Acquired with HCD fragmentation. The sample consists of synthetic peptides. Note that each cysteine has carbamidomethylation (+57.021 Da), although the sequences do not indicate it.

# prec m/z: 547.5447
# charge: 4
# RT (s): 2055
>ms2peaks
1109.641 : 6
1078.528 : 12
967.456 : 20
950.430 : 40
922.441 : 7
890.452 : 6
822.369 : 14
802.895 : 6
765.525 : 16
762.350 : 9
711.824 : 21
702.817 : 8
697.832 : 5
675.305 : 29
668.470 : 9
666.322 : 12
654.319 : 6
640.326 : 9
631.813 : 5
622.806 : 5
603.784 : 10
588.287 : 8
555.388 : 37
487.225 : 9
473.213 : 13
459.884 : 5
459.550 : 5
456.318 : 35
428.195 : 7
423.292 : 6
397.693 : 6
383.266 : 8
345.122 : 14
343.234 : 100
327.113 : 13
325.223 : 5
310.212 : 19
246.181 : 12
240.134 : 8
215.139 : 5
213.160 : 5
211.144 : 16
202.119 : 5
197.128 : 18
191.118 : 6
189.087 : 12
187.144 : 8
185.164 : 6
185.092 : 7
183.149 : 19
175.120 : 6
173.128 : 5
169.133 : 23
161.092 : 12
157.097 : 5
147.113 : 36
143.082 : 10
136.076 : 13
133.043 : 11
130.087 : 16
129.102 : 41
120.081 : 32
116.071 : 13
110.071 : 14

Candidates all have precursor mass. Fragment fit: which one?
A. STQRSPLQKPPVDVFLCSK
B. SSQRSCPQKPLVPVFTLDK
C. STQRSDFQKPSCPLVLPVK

Choice C, STQRSDFQKPSCPLVLPVK. b and y ions matched in the spectrum: 3 for A, 1 for B and 17 for C.

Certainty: 99%
Fragment ions: 147.113 y1 | 246.181 y2 | 343.234 y3 | 456.318 y4 | 555.388 y5 | 668.470 y6 | 765.525 y7 | 383.266 y7 2+ | 1109.641 y10 | 189.087 b2 | 675.305 b6 | 822.369 b7 | 950.430 b8 | 1078.528 b9 | 588.287 b10 2+ | 631.813 b11 2+ | 711.824 b12 2+ | 129.102 y1-H2O | 130.087 y1-NH3 | 325.223 y3-H2O | 622.806 b11-H2O 2+ | 702.817 b12-H2O 2+ | 161.092 a2 | 922.441 a8 | 157.097 int. PS-CO | 169.133 int. PV-CO | 183.149 int. PL-CO | 185.092 int. PS | 185.164 int. LV-CO | 197.128 int. PV | 211.144 int. PL | 213.160 int. LV | 310.212 int. PLV | 327.113 int. PSC-H2O | 345.122 int. PSC | 487.225 int. QRSD | 120.081 immonium F | 133.043 immonium C(cam)